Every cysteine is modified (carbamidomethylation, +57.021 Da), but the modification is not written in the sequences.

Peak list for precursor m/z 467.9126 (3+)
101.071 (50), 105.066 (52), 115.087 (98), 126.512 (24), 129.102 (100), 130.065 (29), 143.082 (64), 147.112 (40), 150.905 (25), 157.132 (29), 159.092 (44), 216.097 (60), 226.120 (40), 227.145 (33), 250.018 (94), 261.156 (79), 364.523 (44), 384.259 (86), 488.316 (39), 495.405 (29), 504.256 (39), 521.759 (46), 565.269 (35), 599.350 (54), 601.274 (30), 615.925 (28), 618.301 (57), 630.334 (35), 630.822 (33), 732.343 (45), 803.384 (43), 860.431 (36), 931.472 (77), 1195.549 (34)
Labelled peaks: y1 +K at 147.112, y2 +N at 261.156, y4 +GW at 504.256, y5 +N at 618.301, y6 +N at 732.343, y7 +A at 803.384, b4 at 384.259, b6 +SQ at 599.350, y1-H2O at 129.102, y5-NH3 at 601.274, b5-H2O²⁺ at 227.145, imm(Q) at 101.071, imm(W) at 159.092
Best candidate: KAALSQANNGWNK
Assignment confidence: near certain, 99%
Mods: none | Calculated mass: 1400.7161 Da | Precursor mass error: -0.1 ppm | Bond coverage: 7 of 12 | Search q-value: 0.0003 | Taxon: Arabidopsis thaliana | Neutral mass: 1400.716 Da

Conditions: The sample comes from Arabidopsis thaliana. Experimental condition: strain: Col-0; material: seedlings; time: 2 weeks old. The proteins were cleaved with trypsin. Data were collected with HCD fragmentation on Q Exactive.